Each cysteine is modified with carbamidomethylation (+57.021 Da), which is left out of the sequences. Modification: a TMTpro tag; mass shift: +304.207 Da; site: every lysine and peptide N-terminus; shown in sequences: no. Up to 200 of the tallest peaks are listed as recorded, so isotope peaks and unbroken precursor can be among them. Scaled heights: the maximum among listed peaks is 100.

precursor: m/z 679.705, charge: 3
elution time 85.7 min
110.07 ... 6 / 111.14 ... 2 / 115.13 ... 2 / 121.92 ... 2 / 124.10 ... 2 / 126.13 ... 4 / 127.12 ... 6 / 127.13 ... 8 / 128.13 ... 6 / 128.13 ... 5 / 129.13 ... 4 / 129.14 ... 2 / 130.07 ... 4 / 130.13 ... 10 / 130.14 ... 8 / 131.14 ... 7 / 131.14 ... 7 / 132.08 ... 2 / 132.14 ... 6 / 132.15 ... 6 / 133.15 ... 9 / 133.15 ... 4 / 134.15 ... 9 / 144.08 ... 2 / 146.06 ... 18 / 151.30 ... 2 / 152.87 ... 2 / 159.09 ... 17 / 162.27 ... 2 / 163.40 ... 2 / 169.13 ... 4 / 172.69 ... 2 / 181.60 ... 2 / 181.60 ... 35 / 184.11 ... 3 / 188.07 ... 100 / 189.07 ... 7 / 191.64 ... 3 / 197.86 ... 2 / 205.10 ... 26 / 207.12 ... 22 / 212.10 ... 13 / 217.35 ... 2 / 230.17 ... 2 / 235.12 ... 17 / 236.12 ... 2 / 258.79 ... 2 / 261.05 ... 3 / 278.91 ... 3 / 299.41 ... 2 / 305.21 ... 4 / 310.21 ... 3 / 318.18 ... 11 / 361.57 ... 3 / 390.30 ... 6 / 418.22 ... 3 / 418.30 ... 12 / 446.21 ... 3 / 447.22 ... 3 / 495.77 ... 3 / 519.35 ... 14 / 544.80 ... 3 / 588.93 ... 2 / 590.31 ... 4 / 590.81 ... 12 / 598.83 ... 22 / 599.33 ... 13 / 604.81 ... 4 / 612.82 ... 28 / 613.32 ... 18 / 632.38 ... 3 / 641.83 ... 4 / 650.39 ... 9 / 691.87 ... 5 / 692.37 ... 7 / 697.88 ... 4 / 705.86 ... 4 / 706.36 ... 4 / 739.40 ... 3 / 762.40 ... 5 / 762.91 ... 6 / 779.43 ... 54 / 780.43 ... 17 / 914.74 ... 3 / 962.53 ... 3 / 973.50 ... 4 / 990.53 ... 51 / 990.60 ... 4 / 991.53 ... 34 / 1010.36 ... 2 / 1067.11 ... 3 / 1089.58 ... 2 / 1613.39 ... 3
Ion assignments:
110.07	imm. H
126.13	tag reporter
127.12	tag reporter
127.13	tag reporter
128.13	tag reporter
128.13	tag reporter
129.13	tag reporter
129.14	tag reporter
130.13	tag reporter
130.14	tag reporter
131.14	tag reporter
131.14	tag reporter
132.14	tag reporter
132.15	tag reporter
133.15	tag reporter
133.15	tag reporter
134.15	tag reporter
159.09	imm. W
184.11	int(PN-CO)
205.10	y1
207.12	int(PH-CO)
212.10	int(PN)
235.12	int(PH)
236.12	int(PH) isotope
305.21	cleaved tag
310.21	int(LPV)
318.18	y2
390.30	a1
418.30	b1
446.21	int(PNPH)
519.35	b2
612.82	b8++
613.32	b8++ isotope
632.38	b3-H2O
650.39	b3
705.86	b9++
706.36	b9++ isotope
762.40	b10++
762.91	b10++ isotope
779.43	b4
780.43	b4 isotope
962.53	a6
973.50	b6-NH3
990.53	b6
991.53	b6 isotope
Top candidate: ITMEPNPHWLPVLW (confident, 99%)
Formula: C92[13C]7H146N20[15N]2O22S
Theoretical neutral mass: 2036.0878 Da
Share of listed intensity explained: 61%
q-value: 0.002
Protein: Alpha-ketoglutarate-dependent dioxygenase alkB homolog 3 (Alkbh3, Q8K1E6)
Location: 146-159
Precursor neutral mass: 2036.093 Da
Stretches of unproven order: P5-N6, P7-H8, P11-V12

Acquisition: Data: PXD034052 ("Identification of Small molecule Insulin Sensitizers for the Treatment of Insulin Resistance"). Sample from Mus musculus. The proteins had been digested by trypsin. The peptide ions were fragmented by HCD; the mass spectrometer was Orbitrap Eclipse.